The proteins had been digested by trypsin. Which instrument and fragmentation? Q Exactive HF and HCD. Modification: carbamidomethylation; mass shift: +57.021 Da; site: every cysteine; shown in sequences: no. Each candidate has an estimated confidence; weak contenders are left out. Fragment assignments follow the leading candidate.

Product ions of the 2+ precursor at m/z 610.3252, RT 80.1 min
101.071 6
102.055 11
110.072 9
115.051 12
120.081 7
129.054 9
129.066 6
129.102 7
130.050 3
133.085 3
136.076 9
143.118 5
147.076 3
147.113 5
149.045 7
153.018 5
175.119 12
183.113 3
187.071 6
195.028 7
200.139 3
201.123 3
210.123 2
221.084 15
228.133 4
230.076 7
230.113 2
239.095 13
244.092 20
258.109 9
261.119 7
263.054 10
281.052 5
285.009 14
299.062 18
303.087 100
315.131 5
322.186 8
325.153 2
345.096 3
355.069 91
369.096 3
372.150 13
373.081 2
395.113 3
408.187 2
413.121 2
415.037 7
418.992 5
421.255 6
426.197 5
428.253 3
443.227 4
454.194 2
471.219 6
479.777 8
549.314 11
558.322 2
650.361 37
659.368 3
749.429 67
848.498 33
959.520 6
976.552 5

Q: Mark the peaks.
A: y1 175.119, y2 322.186, y3 421.255, y4 549.314, y5 650.361, y6 749.429, y7 848.498, y8 976.552, b2 115.051, b3 244.092, b4 372.150, b5 471.219, y8-H2O++ 479.777, b5-NH3 454.194, a5 443.227, int GEQ 315.131, int QVVT 428.253, immonium Q 101.071, immonium E 102.055, immonium F 120.081

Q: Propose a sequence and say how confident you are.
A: GGEQVVTQVFR, 0.99